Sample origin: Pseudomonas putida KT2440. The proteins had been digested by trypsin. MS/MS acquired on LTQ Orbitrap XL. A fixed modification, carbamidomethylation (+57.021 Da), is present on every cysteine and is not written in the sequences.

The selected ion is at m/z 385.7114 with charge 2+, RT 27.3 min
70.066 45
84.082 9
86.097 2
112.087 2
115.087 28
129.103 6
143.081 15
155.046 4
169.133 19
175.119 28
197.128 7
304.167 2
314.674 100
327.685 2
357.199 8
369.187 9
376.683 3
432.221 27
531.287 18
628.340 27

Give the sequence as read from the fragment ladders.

Precursor m/z 385.7114 at 2+ works out to 769.408 Da neutral mass.

y series, C-terminal residue first, counted from water plus a proton (19.018):
y1 175.119: +156.101 = R
y3 432.221: +257.102 = a gap that may be A + W, or C(+57.02) + P, or E + Q (this step gives no order)
y4 531.287: +99.066 = V
y5 628.340: +97.053 = P
From the final y ion to the full peptide (MH+): 142.08 = tentatively A + A

These singly charged ions give only part of the sequence: <142.08>PV<257.102>R.

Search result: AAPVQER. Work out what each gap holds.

AA weighs 142.074, for the gap of 142.08.
QE weighs 257.101, for the gap of 257.102.
Its calculated mass is 769.408 Da, and the precursor gives 769.408.

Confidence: 99%
Peak labels: immonium P 70.066, immonium R-17 112.087, a2 115.087, b2 143.081, int PV-28 169.133, y1 175.119, int PV 197.128, y5^2 314.674, y3 432.221, y4 531.287, y5 628.340